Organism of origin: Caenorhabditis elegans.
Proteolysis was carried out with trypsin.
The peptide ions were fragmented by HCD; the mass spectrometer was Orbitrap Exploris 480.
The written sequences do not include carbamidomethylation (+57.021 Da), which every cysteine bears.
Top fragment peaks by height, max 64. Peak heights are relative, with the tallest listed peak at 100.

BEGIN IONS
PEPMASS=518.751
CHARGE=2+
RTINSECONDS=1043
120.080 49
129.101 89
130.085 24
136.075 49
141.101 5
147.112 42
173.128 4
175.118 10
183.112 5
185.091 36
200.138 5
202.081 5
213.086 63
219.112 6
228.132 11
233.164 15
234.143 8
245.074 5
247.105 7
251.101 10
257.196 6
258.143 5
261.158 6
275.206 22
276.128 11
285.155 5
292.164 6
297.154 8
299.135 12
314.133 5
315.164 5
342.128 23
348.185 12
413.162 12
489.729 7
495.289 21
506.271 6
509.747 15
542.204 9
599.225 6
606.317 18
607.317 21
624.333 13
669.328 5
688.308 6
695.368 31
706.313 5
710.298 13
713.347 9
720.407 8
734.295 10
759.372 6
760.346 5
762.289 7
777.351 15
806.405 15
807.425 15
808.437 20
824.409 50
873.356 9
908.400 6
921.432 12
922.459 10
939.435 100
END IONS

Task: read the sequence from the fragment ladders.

The neutral mass of the precursor (m/z 518.751, 2+) is 1035.487 Da.

y series (read from the C-terminus; start 19.018, water plus a proton):
y1 147.112: +128.094 = K
y2 275.206: +128.094 = K
y4 495.289: +220.083 = tentatively G + Y, order unknown
y5 624.333: +129.044 = E
y6 695.368: +71.035 = A
y7 824.409: +129.041 = E
y8 939.435: +115.026 = D
The last y ion falls 97.06 short of MH+, which corresponds to P

From a start of one proton (1.007), the b ions read from the N-terminal end:
b2 213.086: +212.079 = tentatively D + P, order unknown
b3 342.128: +129.042 = E
b4 413.162: +71.034 = A
b5 542.204: +129.042 = E
b6 599.225: +57.021 = G
b7 762.289: +163.064 = Y
How far from the last b ion to MH+ minus water? 256.20 = maybe K + K

With a calculated mass of 1035.487 Da, PDEAEGYKK is the matched peptide.

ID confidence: very high
What each peak is:
147.112,y1
275.206,y2
495.289,y4
624.333,y5
695.368,y6
348.185,y6^2
824.409,y7
939.435,y8
213.086,b2
342.128,b3
413.162,b4
542.204,b5
599.225,b6
762.289,b7
129.101,y1-H2O
130.085,y1-NH3
257.196,y2-H2O
606.317,y5-H2O
806.405,y7-H2O
921.432,y8-H2O
873.356,b8-NH3
185.091,a2
314.133,a3
734.295,a7
509.747,p-H2O^2
245.074,int(DE)
292.164,int(YK)
136.075,Imm-Y